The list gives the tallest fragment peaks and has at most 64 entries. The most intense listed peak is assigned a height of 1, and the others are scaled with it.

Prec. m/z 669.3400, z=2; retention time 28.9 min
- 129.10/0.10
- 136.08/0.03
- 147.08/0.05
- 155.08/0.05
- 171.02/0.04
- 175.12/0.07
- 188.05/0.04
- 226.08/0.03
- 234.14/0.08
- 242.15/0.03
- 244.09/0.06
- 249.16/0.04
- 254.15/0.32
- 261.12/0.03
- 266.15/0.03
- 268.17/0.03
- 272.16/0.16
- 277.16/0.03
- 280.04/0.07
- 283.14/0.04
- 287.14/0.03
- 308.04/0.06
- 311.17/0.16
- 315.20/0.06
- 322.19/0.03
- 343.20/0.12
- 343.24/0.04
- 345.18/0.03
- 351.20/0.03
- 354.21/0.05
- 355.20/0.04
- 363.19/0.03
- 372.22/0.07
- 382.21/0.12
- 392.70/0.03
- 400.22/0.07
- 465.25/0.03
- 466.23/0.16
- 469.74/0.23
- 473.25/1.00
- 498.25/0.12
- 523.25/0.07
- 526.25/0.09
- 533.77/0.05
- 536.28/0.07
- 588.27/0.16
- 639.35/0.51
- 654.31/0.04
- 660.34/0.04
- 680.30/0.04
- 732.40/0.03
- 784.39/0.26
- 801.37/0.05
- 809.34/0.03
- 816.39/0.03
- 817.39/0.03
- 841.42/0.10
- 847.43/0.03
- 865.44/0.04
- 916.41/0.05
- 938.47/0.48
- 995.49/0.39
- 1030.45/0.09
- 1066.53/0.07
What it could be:
* ASLAGPGPVDPSNR [90%]
Formula: C56H92N18O20; Calculated mass: 1336.6735 Da; Error: -6.0 ppm; Bond coverage: 8 of 13; Taxon: Homo sapiens; Residues the ladder does not order: A1-L3, P8-V9, P11-N13
Peak identities:
175.12 → y1
473.25 → y4
588.27 → y5
784.39 → y7
392.70 → y7 2+
841.42 → y8
938.47 → y9
469.74 → y9 2+
995.49 → y10
498.25 → y10 2+
1066.53 → y11
533.77 → y11 2+
272.16 → b3
343.20 → b4
400.22 → b5
865.44 → b10
254.15 → b3-H2O
382.21 → b5-H2O
536.28 → b7-H2O
732.40 → b9-H2O
847.43 → b10-H2O
315.20 → a4
372.22 → a5
660.34 → p-H2O 2+
155.08 → internal-GP
242.15 → internal-LAG
283.14 → internal-AGPG
351.20 → internal-PGPV
466.23 → internal-PGPVD

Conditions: Species: Homo sapiens. Peptide fragmentation: HCD.